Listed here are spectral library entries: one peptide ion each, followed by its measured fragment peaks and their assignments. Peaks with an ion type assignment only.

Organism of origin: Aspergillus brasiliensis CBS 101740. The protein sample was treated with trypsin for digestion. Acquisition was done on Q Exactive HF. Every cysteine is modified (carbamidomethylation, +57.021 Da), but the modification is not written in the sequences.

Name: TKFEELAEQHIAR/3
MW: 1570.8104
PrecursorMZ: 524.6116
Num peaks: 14
110.07 32 imm(H)
120.08 100 imm(F)
175.12 50 y1
212.14 18 b2-H2O
230.15 37 b2
377.22 17 b3
406.16 46 internal FEE
469.26 22 y8(2+)
496.30 54 y4
607.34 28 y5-NH3
753.39 33 y6
824.44 88 y7
937.52 36 y8
1066.56 29 y9
Confidence: confident